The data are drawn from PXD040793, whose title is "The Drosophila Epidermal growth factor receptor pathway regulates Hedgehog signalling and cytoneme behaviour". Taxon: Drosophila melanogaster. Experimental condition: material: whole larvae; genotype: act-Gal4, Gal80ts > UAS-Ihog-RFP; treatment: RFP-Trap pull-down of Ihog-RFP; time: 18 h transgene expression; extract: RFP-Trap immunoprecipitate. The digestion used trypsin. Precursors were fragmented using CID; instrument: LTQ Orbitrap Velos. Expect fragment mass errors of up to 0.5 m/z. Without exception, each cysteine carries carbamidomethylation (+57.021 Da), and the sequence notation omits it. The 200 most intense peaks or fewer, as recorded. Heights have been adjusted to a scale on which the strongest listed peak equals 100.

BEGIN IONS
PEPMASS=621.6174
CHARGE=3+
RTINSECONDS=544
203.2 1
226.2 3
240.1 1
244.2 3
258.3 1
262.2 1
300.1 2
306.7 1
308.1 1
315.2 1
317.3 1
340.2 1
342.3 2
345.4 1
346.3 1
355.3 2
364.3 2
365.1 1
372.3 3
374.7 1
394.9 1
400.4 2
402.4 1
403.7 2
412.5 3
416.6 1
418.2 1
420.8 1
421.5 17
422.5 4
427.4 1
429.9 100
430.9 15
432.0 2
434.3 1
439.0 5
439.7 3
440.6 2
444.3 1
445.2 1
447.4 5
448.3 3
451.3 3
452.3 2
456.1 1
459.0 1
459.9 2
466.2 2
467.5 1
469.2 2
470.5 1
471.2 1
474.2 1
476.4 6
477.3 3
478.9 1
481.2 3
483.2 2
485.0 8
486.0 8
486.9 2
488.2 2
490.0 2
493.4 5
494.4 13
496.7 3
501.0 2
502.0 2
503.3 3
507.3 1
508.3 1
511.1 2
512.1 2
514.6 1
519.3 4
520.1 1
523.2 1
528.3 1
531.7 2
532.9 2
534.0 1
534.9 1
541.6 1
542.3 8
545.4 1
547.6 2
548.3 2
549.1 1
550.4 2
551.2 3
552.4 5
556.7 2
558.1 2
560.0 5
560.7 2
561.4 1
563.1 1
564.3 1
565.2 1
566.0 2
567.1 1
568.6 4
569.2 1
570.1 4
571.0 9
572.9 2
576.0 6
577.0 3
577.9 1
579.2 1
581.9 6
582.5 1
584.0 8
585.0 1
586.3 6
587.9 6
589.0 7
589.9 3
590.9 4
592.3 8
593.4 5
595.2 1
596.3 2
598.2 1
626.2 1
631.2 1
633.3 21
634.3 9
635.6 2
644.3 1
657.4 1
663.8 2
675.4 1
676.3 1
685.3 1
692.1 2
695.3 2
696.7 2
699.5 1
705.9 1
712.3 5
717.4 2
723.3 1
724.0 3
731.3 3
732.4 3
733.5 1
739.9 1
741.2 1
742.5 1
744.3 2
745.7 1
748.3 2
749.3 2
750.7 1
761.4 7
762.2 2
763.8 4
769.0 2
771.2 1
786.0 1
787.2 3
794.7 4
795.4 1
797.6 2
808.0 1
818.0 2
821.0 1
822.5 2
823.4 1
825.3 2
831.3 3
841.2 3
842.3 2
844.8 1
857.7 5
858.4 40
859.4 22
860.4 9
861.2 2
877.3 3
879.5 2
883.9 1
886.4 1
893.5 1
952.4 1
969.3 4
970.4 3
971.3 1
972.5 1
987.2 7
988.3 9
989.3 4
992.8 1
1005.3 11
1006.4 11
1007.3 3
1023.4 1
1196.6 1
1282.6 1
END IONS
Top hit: TTSQTDNEQPQGETAQK, 0.99
Calculated monoisotopic mass: 1861.8290 Da; Share of listed intensity explained: 33%; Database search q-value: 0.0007; Protein's organism: Drosophila melanogaster; Neutral mass: 1861.830 Da
Peak labels: 429.9 is y8++, 858.4 is y8, 859.4 is y8 isotope, 633.3 is y6, 1005.3 is b9, 485.0 is y9-H2O++, 761.4 is y7, 447.4 is y4, 519.3 is b5, 503.3 is b9++, 877.3 is b8, 744.3 is y7-NH3, 748.3 is b7, 762.2 is y7 isotope, 520.1 is b5 isotope